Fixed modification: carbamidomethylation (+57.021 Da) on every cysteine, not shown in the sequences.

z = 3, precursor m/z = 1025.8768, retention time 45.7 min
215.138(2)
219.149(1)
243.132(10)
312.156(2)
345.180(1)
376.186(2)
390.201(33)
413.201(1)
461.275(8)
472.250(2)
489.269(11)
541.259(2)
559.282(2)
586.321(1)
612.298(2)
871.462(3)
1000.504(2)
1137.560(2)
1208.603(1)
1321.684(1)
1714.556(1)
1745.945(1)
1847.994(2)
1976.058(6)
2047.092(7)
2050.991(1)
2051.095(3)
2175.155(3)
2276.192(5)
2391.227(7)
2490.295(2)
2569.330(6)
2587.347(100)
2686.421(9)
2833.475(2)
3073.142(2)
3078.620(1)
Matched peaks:
ion	m/z
y27+	2587.347
b3+	390.201
b4+	489.269
b2+	243.132
y28+	2686.421
a4+	461.275
y25+	2391.227
y22+	2047.092
y21+	1976.058
y27-H2O+	2569.330
y24+	2276.192
y23+	2175.155
y9+	871.462
y26+	2490.295
a2+	215.138
int(PVDTQ)	541.259
y11+	1137.560
y4+	472.250
y29+	2833.475
int(PVDTQA)	612.298
y5+	559.282
y19+	1847.994
int(EFV)	376.186
int(PVD)	312.156
y10+	1000.504
b5+	586.321
y12+	1208.603
y13+	1321.684
int(PVDT)	413.201
Peptide: IEFVPVDTQAGATAALAVLAHEGAALSPEAR
Confidence: near certain, 99%
Could also be: nothing close
Formula: C136H219N37O44
Theoretical neutral mass: 3074.6037 Da
Mass error: +1.6 ppm
Explained intensity: 95%
Bond coverage: 17 of 30
Protein match: Probable cytosol aminopeptidase (pepA, Q9A7M9)
Protein positions: 3-33
Taxon: Caulobacter vibrioides
Residues the ladder does not order: I1-E2, G11-A12, T13-V18, G23-L26, P28-R31

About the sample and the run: The sample under study is from Caulobacter vibrioides NA1000. The sample: strain: NA1000; material: whole cells. The enzyme used for digestion was trypsin. Run on timsTOF Pro.